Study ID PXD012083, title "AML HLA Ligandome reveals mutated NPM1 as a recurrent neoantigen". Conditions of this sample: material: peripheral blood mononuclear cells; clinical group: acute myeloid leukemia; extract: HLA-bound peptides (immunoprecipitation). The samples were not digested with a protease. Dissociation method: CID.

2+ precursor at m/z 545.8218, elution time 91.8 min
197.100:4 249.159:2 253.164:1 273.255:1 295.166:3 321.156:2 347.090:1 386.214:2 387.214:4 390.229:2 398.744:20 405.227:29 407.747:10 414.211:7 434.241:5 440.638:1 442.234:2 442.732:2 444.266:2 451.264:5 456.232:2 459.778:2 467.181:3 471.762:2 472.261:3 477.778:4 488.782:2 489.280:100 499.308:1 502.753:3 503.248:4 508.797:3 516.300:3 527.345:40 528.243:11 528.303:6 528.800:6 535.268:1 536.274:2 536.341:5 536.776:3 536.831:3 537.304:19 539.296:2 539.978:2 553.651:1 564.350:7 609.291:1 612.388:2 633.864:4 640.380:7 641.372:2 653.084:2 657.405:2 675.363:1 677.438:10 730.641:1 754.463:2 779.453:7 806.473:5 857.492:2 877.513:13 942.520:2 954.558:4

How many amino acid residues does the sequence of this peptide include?
It contains 9 residues.

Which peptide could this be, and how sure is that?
{"GRAEIIRYI": "very strong"}

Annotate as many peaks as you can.
295.166 is y2, 451.264 is y3, 564.350 is y4, 677.438 is y5, 806.473 is y6, 877.513 is y7, 414.211 is b4, 640.380 is b6, 398.744 is b7(2+), 434.241 is y3-NH3, 508.797 is y8-NH3(2+), 197.100 is b2-NH3, 779.453 is b7-NH3, 390.229 is b7-NH3(2+), 942.520 is b8-NH3, 471.762 is b8-NH3(2+), 386.214 is a4, 612.388 is a6, 537.304 is p-NH3(2+)

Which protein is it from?
Hematopoietic prostaglandin D synthase (HPGDS, O60760), residues 13 to 21.

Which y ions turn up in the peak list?
y2, y3, y4, y5, y6 and y7.